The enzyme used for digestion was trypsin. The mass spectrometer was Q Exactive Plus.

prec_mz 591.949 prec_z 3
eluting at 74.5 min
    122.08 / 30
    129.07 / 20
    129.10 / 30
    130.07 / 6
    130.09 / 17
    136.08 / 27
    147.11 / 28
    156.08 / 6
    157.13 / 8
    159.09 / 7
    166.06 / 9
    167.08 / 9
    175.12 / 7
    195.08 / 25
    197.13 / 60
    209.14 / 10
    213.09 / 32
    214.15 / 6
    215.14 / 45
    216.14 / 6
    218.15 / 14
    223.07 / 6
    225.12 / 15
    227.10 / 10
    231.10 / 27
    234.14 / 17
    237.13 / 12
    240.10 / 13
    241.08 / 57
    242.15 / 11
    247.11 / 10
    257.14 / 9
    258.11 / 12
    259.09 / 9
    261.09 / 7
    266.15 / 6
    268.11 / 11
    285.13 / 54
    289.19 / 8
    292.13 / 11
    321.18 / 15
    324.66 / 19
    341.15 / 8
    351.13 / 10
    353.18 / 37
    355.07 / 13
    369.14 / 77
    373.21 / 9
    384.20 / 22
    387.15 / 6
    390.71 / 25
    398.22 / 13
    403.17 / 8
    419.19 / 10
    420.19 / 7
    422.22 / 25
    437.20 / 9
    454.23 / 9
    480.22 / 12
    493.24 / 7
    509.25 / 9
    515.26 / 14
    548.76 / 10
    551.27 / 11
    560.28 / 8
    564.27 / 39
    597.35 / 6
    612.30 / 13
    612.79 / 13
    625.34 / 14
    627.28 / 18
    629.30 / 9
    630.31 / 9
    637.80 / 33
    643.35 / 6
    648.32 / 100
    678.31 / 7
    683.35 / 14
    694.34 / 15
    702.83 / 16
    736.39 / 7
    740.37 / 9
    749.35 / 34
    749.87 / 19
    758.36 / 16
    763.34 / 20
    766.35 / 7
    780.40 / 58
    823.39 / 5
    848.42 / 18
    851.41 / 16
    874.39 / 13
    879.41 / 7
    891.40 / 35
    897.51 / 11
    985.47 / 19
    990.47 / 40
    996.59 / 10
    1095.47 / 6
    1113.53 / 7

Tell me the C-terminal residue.
K (lysine).

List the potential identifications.
EEQIFHVQDPETSSK (confident, 99%)

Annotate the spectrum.
129.10,y1-H2O+
130.09,y1-NH3+
147.11,y1+
216.14,y2-H2O+
231.10,a2+
234.14,y2+
241.08,b2-H2O+
259.09,b2+
321.18,y3+
324.66,y6++
341.15,int(QDP)
369.14,b3-H2O+
384.20,int(FHV)
387.15,b3+
398.22,int(IFH)
422.22,y4+
437.20,y8-H2O++
480.22,int(HVQD)
551.27,y5+
564.27,y10++
629.30,b5-H2O+
630.31,y6-H2O+
637.80,y11++
648.32,y6+
694.34,y12++
749.87,y13-NH3++
763.34,y7+
766.35,b6-H2O+
874.39,y8-NH3+
891.40,y8+
990.47,y9+

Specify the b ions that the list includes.
b2 and b3.

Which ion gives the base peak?
What appears at m/z 648.32 is y6+, namely the last 6 residues (PETSSK), charge 1+.

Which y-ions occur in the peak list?
y1, y2, y3, y4, y5, y6, y7, y8, y9, y10, y11 and y12.